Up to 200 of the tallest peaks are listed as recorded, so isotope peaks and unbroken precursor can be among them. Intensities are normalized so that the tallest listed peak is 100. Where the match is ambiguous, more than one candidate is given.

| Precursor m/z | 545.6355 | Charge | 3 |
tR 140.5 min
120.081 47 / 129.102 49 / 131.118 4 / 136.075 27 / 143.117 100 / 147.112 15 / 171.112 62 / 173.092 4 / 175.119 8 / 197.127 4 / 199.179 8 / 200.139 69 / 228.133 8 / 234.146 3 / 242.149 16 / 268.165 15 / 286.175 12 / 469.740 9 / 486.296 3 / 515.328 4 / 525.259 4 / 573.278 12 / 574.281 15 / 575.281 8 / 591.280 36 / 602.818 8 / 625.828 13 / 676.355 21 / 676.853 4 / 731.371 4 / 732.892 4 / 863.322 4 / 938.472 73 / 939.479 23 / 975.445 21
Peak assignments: y1 +K 147.112, y5 591.280, y8 +PHL 938.472, y8(2+) 469.740, y11(2+) +AIQ 625.828, y12(2+) +T 676.355, y13(2+) +L 732.892, b2 +AV 171.112, y1-18 129.102, y9-17(2+) 525.259, a2 143.117, int. TA 173.092, int. IQ 242.149, int. LTA-18 268.165, int. LTA 286.175, y12(2+)+i 676.853, y8+i 939.479
Sequence: AVLTAIQPHLPESMK (confidence 90%)
Matched intensity: 64%
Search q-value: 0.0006
From protein: Inositol-1-monophosphatase (suhB, Q88PL2)
Location: 257-271
Species: Pseudomonas putida
Order taken from the database: A1-V2, A5-Q7, P8-L10, P11-M14

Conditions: Species of origin: Pseudomonas putida KT2440. Recorded for this sample: strain: PaW85 (KT2440 isogenic); material: whole cells; genotype: rluA deletion; medium: M9 glucose + casamino acids; time: mid-log phase. Peptides were produced with trypsin as the protease. Mass spectrometer used: LTQ Orbitrap XL.